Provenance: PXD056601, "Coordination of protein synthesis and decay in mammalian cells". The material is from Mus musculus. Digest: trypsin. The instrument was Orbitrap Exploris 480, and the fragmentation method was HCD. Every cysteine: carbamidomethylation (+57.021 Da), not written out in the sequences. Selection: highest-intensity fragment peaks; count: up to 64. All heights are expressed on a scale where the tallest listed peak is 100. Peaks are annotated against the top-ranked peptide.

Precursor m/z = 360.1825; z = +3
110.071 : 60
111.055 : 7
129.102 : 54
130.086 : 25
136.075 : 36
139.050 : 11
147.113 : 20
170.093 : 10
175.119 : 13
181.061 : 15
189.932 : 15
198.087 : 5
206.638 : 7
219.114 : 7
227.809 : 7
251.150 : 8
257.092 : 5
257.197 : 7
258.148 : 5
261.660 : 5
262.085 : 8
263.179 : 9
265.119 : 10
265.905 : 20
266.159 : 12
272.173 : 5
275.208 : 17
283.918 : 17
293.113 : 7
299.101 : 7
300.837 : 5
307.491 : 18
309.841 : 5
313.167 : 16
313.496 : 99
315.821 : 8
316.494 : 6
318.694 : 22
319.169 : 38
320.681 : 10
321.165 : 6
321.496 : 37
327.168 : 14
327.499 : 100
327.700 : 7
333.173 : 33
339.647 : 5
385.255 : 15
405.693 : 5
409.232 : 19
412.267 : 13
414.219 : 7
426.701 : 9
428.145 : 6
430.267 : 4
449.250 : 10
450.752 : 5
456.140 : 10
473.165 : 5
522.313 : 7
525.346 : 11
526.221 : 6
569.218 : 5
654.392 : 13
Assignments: {"y(1)": 147.11, "y(2)": 275.21, "y(3)": 412.27, "y(3)(2+)": 206.64, "y(4)": 525.35, "y(4)(2+)": 263.18, "y(5)": 654.39, "y(5)(2+)": 327.70, "y(6)(2+)": 409.23, "b(2)": 262.09, "y(1)-18": 129.10, "y(1)-17": 130.09, "y(2)-18": 257.20, "y(5)-18(2+)": 318.69, "b(2)-64": 198.09, "imm(H)": 110.07, "imm(Y)": 136.08}
Likeliest peptide: NM[Oxidation]YELHKK
Posterior probability: 0.99
Next best: n/a
Mods: oxidation on M2 | Precursor error: -1.9 ppm | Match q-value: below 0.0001 | Source protein: Eukaryotic translation initiation factor 3 subunit F (Eif3f, Q9DCH4) | Residues whose order the peaks leave open: N1-M2